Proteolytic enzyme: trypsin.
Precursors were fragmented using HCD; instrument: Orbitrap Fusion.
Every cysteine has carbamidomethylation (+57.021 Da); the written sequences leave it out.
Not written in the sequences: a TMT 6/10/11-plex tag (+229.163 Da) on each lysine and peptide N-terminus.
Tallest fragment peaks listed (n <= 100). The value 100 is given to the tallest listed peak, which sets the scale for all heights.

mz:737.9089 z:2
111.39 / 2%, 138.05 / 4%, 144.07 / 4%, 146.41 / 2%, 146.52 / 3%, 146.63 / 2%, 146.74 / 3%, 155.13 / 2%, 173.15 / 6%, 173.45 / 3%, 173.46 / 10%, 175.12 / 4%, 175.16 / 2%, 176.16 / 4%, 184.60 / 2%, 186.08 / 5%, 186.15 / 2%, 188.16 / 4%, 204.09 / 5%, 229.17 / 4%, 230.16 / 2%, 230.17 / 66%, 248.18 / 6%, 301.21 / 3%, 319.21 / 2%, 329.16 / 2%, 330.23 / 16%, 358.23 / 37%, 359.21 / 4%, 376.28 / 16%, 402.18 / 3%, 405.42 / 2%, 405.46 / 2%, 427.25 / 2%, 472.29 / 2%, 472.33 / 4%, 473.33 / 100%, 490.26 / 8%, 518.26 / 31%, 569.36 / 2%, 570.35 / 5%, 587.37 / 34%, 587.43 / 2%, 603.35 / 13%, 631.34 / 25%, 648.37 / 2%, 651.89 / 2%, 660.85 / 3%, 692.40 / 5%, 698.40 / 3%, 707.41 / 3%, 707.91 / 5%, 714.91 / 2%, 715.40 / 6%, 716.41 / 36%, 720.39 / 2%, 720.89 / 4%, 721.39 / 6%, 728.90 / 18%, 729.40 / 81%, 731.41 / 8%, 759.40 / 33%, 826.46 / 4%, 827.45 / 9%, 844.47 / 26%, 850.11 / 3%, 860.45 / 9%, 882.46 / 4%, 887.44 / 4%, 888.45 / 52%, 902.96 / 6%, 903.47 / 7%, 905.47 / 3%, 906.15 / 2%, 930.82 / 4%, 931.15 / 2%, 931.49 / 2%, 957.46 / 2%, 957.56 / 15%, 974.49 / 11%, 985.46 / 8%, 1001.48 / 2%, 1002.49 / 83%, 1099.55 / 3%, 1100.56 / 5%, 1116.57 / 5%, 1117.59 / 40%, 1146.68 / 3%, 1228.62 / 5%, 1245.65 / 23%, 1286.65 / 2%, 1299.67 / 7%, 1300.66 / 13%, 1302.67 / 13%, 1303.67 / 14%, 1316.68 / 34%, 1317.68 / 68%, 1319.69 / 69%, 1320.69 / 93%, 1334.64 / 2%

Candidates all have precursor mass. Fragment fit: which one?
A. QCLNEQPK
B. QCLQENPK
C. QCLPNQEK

Option B.

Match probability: 0.99
Matched peaks: 230.17 whole tag; 330.23 a1; 358.23 b1; 376.28 y1; 402.18 CLQ internal; 473.33 y2; 490.26 a2; 518.26 b2; 569.36 y3-H2O; 570.35 y3-NH3; 587.37 y3; 603.35 a3; 631.34 b3; 698.40 y4-H2O; 716.41 y4; 728.90 precursor-H2O 2+; 729.40 precursor-NH3 2+; 731.41 a4; 759.40 b4; 826.46 y5-H2O; 827.45 y5-NH3; 844.47 y5; 860.45 a5; 888.45 b5; 957.56 y6; 974.49 a6; 985.46 b6-NH3; 1002.49 b6; 1099.55 b7; 1100.56 y7-NH3; 1117.59 y7